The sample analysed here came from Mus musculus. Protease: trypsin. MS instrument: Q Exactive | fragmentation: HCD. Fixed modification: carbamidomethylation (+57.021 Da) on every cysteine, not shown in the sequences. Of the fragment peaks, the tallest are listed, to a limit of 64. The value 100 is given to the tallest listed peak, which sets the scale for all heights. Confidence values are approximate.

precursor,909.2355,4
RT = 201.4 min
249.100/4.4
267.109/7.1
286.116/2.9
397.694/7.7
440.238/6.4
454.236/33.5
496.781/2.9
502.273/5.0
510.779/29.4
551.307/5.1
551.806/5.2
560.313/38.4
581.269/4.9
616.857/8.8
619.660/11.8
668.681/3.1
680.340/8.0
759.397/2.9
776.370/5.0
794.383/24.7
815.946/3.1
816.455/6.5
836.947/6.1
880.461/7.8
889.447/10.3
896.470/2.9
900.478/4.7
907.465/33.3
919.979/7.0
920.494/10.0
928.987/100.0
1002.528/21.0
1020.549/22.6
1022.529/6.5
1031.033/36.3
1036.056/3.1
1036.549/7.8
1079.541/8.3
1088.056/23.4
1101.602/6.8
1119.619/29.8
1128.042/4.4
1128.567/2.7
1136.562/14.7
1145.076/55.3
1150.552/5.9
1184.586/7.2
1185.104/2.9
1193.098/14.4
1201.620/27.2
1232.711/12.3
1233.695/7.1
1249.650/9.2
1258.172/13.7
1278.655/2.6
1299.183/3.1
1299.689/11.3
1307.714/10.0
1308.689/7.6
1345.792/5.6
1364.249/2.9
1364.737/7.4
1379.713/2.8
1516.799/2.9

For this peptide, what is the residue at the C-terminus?
Lysine, symbol K.

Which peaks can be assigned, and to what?
928.987 (y18++), 1145.076 (y22++), 560.313 (b11++), 1031.033 (y20++), 454.236 (b9++), 907.465 (b9+), 1119.619 (b11+), 510.779 (b10++), 1201.620 (y23++), 794.383 (b8+), 1088.056 (y21++), 1020.549 (b10+), 1002.528 (y19++), 1136.562 (y22-NH3++), 1193.098 (y23-NH3++), 1258.172 (y24++), 1232.711 (b12+), 619.660 (y18+++), 889.447 (b9-H2O+), 1249.650 (y24-NH3++), 616.857 (b12++), 1079.541 (y21-NH3++), 680.340 (b7+), 880.461 (y17++), 397.694 (b8++), 267.109 (b2+), 919.979 (y18-H2O++), 1101.602 (b11-H2O+), 1022.529 (y20-NH3++), 1345.792 (b13+), 551.806 (b11-NH3++), 551.307 (b11-H2O++), 776.370 (b8-H2O+), 581.269 (b6+), 249.100 (b2-H2O+), 668.681 (y19+++), 815.946 (b16++), 1299.183 (y25-NH3++), 1364.249 (y26++), 1516.799 (y14+), 286.116 (internal NNG)

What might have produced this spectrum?
EHGGSIVNIIVLLNNGFPTAAHTGAAREGVYNLTK
Confidence: secure, 99%
Other possibilities: nothing close

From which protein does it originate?
Peroxisomal trans-2-enoyl-CoA reductase (Pecr, Q99MZ7), residues 149 to 183.